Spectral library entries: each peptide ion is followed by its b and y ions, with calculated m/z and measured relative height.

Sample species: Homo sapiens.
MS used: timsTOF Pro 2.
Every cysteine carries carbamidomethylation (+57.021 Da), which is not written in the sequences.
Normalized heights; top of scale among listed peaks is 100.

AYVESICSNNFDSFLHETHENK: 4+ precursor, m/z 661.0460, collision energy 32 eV
334.176 56 b3
390.198 51 y3
447.707 49 y7++
463.219 55 b4
504.249 37 y8++
527.257 51 y4
550.251 39 b5
628.305 66 y5
663.335 49 b6
678.813 93 y11++
752.347 40 y12++
757.348 75 y6
809.368 77 y13++
866.390 44 y14++
894.406 25 y7
909.906 48 y15++
910.398 54 b8
989.921 56 y16++
1007.436 100 b17++
1089.979 49 y18++
1138.483 66 b10
1154.559 39 y9
1241.591 38 y10
1356.618 39 y11

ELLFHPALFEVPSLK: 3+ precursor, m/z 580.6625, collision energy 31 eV
347.229 50 y3
444.282 68 y4
543.350 81 y5
672.393 58 y6
819.461 100 y7
932.545 26 y8
1100.635 97 y10

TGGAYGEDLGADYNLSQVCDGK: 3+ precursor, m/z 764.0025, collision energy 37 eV
216.098 25 b3
287.135 63 b4
319.161 100 y3
397.179 40 y7++
450.198 83 b5
453.721 18 y8++
479.192 86 y4
507.220 45 b6
510.743 90 y9++
578.260 97 y5
636.262 86 b7
649.788 67 y11++
706.319 62 y6
713.817 59 y13++
751.289 32 b8
793.351 80 y7
864.373 80 b9
906.435 57 y8
920.905 43 y17++
921.395 29 b10
992.432 38 b11
1020.478 32 y9
1107.459 32 b12
1183.541 43 y10
1270.522 50 b13
1298.568 15 y11
1384.565 48 b14
1426.627 29 y13

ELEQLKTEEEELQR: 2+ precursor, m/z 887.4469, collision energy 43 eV
243.134 100 b2
416.262 84 y3
500.235 64 b4
545.304 83 y4
613.319 85 b5
674.347 52 y5
932.432 67 y7
1033.480 69 y8
1100.547 77 b9
1161.575 29 y9
1274.659 44 y10

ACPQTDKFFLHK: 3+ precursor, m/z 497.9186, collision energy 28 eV
232.075 24 b2
284.172 30 y2
518.285 35 y8++
544.324 12 y4
582.314 23 y9++
630.840 100 y10++
673.261 4 b6
691.393 12 y5
710.856 36 y11++
819.488 20 y6
934.515 20 y7
1035.562 22 y8

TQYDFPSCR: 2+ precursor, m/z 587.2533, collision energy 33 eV
422.182 54 y3
519.234 79 y4
666.303 42 y5
781.330 100 y6
944.393 82 y7

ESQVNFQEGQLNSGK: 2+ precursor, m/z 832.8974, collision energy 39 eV
291.166 69 y3
345.140 71 b3
405.209 91 y4
444.209 60 b4
518.293 36 y5
558.252 100 b5
646.352 54 y6
703.373 67 y7
705.320 79 b6
832.416 26 y8
833.379 68 b7
960.474 27 y9
962.421 47 b8
1107.543 48 y10
1221.586 49 y11
1260.585 39 b11
1461.661 38 b13

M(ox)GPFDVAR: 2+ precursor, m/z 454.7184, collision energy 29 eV
345.224 86 y3
449.185 24 b4
460.251 100 y4
607.320 84 y5
704.373 58 y6
761.394 53 y7

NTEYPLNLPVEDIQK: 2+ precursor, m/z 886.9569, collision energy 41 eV
216.098 79 b2
275.171 84 y2
345.140 100 b3
503.282 28 y4
508.204 39 b4
605.257 42 b5
632.325 95 y5
718.341 35 b6
828.446 65 y7
832.384 24 b7
941.530 13 y8
945.468 53 b8
1055.573 36 y9
1168.657 48 y10
1265.710 46 y11
1270.631 7 b11
1428.773 25 y12

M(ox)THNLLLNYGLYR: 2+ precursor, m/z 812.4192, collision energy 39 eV
338.182 73 y2
386.149 62 b3
451.266 78 y3
500.192 91 b4
508.288 96 y4
613.276 100 b5
671.351 68 y5
726.360 64 b6
785.394 65 y6
898.478 71 y7
953.487 77 b8
1011.562 59 y8
1238.689 63 y10
1286.656 60 b11

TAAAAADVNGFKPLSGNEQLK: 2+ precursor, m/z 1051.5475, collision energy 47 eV
457.241 57 b6
572.267 55 b7
671.336 33 b8
775.394 72 y7
985.531 100 y9
989.469 82 b11

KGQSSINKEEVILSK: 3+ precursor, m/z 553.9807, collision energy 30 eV
347.229 45 y3
401.214 56 b4
460.313 47 y4
486.759 69 b9++
488.246 49 b5
530.306 73 y9++
551.280 84 b10++
600.815 59 b11++
601.330 37 b6
657.357 68 b12++
673.880 85 y12++
688.424 90 y6
713.899 87 b13++
715.373 37 b7
737.909 68 y13++
766.420 78 y14++
817.467 100 y7
843.468 28 b8
972.511 17 b9

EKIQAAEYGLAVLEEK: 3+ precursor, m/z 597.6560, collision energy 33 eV
276.155 23 y2
321.184 45 b6++
385.706 35 b7++
405.198 58 y3
467.237 41 b8++
518.282 62 y4
552.290 29 b10++
570.325 34 b5
617.350 100 y5
641.362 27 b6
688.388 70 y6
758.406 21 b14++
770.404 54 b7
801.472 19 y7
858.493 59 y8
933.468 21 b8
990.489 38 b9
1021.556 19 y9
1103.573 10 b10
1174.610 24 b11
1221.636 19 y11
1292.673 14 y12

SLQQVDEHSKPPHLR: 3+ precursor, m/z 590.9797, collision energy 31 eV
310.187 44 y5++
329.182 89 b3
417.751 42 y7++
457.241 65 b4
486.280 54 y8++
522.315 51 y4
556.309 19 b5
608.315 25 y10++
619.367 45 y5
657.849 38 y11++
721.879 100 y12++
747.462 58 y6
785.908 43 y13++
834.494 27 y7
842.450 45 y14++
971.553 11 y8
1024.469 24 b9
1152.564 26 b10
1314.691 23 y11